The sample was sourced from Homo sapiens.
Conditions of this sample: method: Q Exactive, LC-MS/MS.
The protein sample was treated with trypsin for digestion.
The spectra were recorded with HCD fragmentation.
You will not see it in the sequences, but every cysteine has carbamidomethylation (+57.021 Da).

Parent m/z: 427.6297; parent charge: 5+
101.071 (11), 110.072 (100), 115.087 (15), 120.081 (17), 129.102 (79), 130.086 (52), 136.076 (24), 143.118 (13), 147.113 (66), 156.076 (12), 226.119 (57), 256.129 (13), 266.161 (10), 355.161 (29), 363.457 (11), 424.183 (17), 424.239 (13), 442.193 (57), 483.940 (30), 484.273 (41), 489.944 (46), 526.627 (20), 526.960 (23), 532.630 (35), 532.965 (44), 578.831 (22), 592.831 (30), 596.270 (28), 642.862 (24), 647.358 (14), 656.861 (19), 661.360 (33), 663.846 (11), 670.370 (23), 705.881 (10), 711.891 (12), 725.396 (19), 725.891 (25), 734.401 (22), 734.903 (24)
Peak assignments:
ion	m/z
y1 +K	147.113
y12 3+	489.944
y14 3+ +GA	532.630
b2 +PQ	226.119
b3 +E	355.161
b4 +S	442.193
b6 +PG	596.270
y1-H2O	129.102
y1-NH3	130.086
y2-H2O	266.161
b4-H2O	424.183
int APS	256.129
Q immonium	101.071
H immonium	110.072
Y immonium	136.076
y14 3+ M+1	532.965
Rank 1: PQESPGAPSRTYNRVPLHK, 0.90
Chemical formula: C93H148N30O28
Precursor mass error: +2.0 ppm
Cleavages seen: 7 of 18
From protein: Protein FAM162A (FAM162A, Q96A26)
Position in protein: 44-62
Residues the ladder does not order: P1-Q2, P8-H18